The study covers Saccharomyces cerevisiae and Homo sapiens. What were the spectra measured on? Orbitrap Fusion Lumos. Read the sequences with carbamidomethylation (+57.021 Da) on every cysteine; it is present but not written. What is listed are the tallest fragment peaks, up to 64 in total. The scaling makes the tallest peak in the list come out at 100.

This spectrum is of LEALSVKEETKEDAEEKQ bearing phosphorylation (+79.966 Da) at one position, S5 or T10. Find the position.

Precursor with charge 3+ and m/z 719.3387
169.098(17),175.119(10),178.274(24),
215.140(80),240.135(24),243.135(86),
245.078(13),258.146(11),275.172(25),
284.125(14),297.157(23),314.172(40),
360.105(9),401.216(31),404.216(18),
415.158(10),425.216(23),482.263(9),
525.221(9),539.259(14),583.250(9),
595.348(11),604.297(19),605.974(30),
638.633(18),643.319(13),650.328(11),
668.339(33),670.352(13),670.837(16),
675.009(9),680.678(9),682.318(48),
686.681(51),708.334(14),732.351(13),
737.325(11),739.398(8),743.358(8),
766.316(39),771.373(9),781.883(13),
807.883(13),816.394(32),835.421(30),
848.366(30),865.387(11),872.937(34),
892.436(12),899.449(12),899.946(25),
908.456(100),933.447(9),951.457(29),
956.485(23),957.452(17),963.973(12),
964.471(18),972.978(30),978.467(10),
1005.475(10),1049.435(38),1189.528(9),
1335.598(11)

Placement on S5 fits y(9)++ at 539.259, y(12)++ at 732.351 and y(13)++ at 781.883; placement on T10 does not. The site turns out to be S5: LEALS[Phospho]VKEETKEDAEEKQ.

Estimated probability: 99%
Peak labels: {"908.456": "y(16)-H3PO4++", "243.135": "b(2)", "215.140": "a(2)", "686.681": "precursor-H3PO4+++", "314.172": "b(3)", "872.937": "y(15)-H3PO4++", "816.394": "y(14)-H3PO4++", "972.978": "y(17)-H3PO4++", "848.366": "y(7)", "275.172": "y(2)", "956.485": "b(17)-H3PO4++", "604.297": "y(5)", "404.216": "y(3)", "638.633": "y(16)+++", "957.452": "y(16)++", "539.259": "y(9)++", "781.883": "y(13)++", "732.351": "y(12)++", "245.078": "int. ED", "892.436": "b(16)-H3PO4++", "595.348": "b(6)-H3PO4", "865.387": "y(14)++", "258.146": "y(2)-NH3", "1335.598": "y(11)", "1005.475": "b(17)++", "1189.528": "y(10)-NH3"}